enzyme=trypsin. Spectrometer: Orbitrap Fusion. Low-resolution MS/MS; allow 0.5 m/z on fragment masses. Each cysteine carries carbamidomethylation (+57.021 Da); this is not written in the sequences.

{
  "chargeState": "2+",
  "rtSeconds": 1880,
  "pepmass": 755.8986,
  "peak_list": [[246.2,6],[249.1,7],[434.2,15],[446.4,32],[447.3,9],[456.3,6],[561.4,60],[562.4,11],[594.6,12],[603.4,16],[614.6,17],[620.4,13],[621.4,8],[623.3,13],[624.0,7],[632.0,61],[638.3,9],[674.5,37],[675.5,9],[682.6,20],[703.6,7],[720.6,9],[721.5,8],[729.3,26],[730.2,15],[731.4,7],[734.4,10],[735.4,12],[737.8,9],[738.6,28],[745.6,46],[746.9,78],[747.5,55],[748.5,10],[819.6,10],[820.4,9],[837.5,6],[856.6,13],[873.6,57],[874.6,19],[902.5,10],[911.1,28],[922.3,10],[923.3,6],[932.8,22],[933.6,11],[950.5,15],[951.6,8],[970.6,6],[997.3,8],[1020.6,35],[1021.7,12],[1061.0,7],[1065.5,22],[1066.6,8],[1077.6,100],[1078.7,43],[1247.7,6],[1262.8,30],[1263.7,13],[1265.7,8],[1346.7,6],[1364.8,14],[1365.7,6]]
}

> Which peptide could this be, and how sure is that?
FTGQGFQAIDSIVK
Certainty: 0.99
Also possible: none close

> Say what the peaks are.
{"y2": 246.2, "b2": 249.1, "b4": 434.2, "y4": 446.4, "y4+i": 447.3, "y5": 561.4, "y5+i": 562.4, "y11^2": 603.4, "b6-18": 620.4, "y12^2": 632.0, "b6": 638.3, "y6": 674.5, "y6+i": 675.5, "y13^2": 682.6, "y7": 745.6, "precursor-18^2": 746.9, "b8": 837.5, "y8-17": 856.6, "y8": 873.6, "y8+i": 874.6, "b9": 950.5, "b9+i": 951.6, "y9": 1020.6, "y9+i": 1021.7, "b10": 1065.5, "b10+i": 1066.6, "y10": 1077.6, "y10+i": 1078.7, "b12-18": 1247.7, "y12": 1262.8, "y12+i": 1263.7, "b12": 1265.7, "b13": 1364.8, "b13+i": 1365.7}

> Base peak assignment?
Identity of m/z 1077.6: y10 - the last 10 residues (GFQAIDSIVK), charge 1+.

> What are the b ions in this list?
b2, b4, b6, b8, b9, b10, b12 and b13.